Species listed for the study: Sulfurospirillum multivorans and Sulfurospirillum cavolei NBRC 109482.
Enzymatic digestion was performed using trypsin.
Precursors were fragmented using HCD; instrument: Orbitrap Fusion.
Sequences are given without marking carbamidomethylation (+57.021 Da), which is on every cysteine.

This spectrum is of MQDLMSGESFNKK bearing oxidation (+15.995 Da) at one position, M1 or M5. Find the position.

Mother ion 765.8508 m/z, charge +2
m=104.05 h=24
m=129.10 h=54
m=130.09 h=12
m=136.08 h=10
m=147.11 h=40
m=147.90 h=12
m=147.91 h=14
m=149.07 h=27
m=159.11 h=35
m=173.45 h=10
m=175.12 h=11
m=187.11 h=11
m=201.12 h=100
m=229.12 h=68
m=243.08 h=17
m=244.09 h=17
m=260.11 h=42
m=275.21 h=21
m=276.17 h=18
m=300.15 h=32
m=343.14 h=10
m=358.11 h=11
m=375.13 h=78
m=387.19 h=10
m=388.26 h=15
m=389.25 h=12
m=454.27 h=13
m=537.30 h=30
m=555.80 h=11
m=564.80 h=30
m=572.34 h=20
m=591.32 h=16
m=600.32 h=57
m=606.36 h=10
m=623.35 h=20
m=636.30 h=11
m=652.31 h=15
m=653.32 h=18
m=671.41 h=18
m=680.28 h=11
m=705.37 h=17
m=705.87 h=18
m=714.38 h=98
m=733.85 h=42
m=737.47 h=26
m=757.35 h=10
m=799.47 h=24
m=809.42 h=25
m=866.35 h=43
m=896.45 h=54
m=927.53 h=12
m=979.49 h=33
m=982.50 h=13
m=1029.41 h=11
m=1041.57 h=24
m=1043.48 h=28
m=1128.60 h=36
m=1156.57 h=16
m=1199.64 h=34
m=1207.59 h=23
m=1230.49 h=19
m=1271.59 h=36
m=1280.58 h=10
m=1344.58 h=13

With the modification at M5, the peptide reads MQDLM[+15.9949]SGESFNKK. The assignment to M5 agrees with b2 at 260.11, b3 at 375.13 and y11 at 1271.59, while the assignment to M1 does not.

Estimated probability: 99%
Fragment annotation:
104.05: M immonium
129.10: y1-H2O
130.09: y1-NH3
147.11: y1
243.08: b2-NH3
260.11: b2
275.21: y2
358.11: b3-NH3
375.13: b3
389.25: y3
623.35: y5
636.30: y11++
733.85: p-CH4SO++
809.42: y7
896.45: y8
979.49: y9-CH4SO
1043.48: y9
1156.57: y10
1207.59: y11-CH4SO
1271.59: y11